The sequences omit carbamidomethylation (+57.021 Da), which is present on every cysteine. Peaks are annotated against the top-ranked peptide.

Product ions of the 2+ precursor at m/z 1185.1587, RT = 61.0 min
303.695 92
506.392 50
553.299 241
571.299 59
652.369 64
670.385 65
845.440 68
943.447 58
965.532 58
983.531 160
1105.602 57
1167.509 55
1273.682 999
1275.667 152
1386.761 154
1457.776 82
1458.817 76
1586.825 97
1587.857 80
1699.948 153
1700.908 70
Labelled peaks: {"845.440": "y9", "1105.602": "y11 +FL", "1273.682": "y13 +PA", "1386.761": "y14 +L", "1457.776": "y15 +A", "1586.825": "y16 +E", "1699.948": "y17 +L", "571.299": "b6", "670.385": "b7 +V", "983.531": "b10 +LEA", "553.299": "b6-H2O", "652.369": "b7-H2O", "965.532": "b10-H2O"}
Proposed peptide: LGAEVTVLEALPAFLGAADEALAK (prob. 90%)
PTMs: none
Calculated monoisotopic mass: 2368.2890 Da
Precursor mass error: +5.9 ppm
Share of listed intensity explained: 78%
Cleavages seen: 8 of 23
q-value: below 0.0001
Stretches of unproven order: L1-T6, P12-A13, F14-L15, G16-K24

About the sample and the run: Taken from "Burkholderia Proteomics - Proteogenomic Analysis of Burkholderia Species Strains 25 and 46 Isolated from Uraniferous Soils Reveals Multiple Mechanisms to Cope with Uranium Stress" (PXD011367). The specimen is from Burkholderia sp. H5.7(2011). Sample conditions: strain: SRS-46; genome: SAMN08567954; material: cells; treatment: untreated (no uranium); dose: 0 µM uranium; time: 1 day; medium: 4 M medium with 0.04% yeast extract. Protein cleavage by trypsin. The spectra were recorded on Q Exactive.